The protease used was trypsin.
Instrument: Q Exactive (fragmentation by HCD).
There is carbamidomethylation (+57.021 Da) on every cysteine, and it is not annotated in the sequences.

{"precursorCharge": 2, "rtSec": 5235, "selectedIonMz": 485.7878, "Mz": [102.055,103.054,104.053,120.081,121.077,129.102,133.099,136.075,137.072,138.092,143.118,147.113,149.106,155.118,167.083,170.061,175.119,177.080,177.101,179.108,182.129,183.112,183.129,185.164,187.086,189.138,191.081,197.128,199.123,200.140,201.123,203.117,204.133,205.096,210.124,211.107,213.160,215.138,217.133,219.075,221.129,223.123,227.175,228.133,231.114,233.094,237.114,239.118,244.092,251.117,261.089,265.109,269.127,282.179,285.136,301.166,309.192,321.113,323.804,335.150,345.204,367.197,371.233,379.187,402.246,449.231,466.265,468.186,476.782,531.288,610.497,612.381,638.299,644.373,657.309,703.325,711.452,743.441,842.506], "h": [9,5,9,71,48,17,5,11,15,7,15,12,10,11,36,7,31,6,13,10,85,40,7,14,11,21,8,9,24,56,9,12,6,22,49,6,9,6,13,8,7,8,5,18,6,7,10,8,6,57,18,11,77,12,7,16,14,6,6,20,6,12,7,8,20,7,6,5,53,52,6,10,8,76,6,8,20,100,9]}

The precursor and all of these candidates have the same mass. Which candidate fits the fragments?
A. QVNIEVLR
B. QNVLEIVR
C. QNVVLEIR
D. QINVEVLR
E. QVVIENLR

Candidate E: QVVIENLR.

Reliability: secure, 99%
Peak annotations: 175.119 is y1 | 402.246 is y3 | 531.288 is y4 | 644.373 is y5 | 743.441 is y6 | 842.506 is y7 | 228.133 is b2 | 210.124 is b2-H2O | 211.107 is b2-NH3 | 309.192 is b3-H2O | 200.140 is a2 | 476.782 is precursor-H2O 2+ | 102.055 is immonium E